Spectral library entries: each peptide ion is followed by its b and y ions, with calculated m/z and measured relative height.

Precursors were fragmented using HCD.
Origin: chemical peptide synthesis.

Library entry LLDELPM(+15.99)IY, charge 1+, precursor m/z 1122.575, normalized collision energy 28
227.175 1 b2
342.202 2 b3
442.201 3 y3
471.245 13 b4
539.253 100 y4
584.329 6 b5
652.337 5 y5
681.382 2 b6
828.417 7 b7
941.501 6 b8

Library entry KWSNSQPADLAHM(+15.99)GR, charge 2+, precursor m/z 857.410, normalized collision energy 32
175.119 9 y1
232.140 12 y2
315.182 22 b2
379.176 12 y3
402.214 7 b3
492.240 5 y9 2+
516.235 19 y4
587.272 12 y5
603.289 9 b5
668.326 9 b12 2+
700.356 36 y6
731.347 29 b6
793.362 22 y14 2+
815.383 7 y7
899.437 5 b8
983.473 100 y9
1014.464 17 b9
1111.531 9 y10
1198.563 14 y11
1312.606 7 y12
1335.644 45 b12
1399.638 24 y13
1585.718 7 y14

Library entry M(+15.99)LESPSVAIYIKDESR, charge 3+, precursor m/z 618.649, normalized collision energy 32
175.119 8 y1
261.127 39 b2
262.151 26 y2
317.661 2 y5 2+
374.203 5 y6 2+
390.169 27 b3
391.194 17 y3
455.735 15 y7 2+
477.201 2 b4
506.221 29 y4
512.277 8 y8 2+
547.796 16 y9 2+
597.330 47 y10 2+
634.315 44 y5
640.846 13 y11 2+
689.372 90 y12 2+
732.888 61 y13 2+
747.400 42 y6
760.355 1 b7
797.410 51 y14 2+
831.392 5 b8
853.952 9 y15 2+
910.463 100 y7
944.476 2 b9
1023.547 50 y8
1094.584 65 y9
1193.652 9 y10
1280.684 11 y11
1377.737 6 y12

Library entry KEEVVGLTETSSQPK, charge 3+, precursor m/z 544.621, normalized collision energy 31
147.113 34 y1
244.166 78 y2
258.145 9 b2
273.648 3 y5 2+
324.172 6 y6 2+
372.224 4 y3
387.187 3 b3
428.742 13 b8 2+
439.217 7 y8 2+
459.256 31 y4
486.256 19 b4
524.269 4 y10 2+
546.288 60 y5
585.324 26 b5
642.346 73 b6
647.336 100 y6
694.849 22 b13 2+
743.375 5 b14 2+
755.430 58 b7
776.378 41 y7
856.477 15 b8
877.426 42 y8
985.520 9 b9
1047.532 4 y10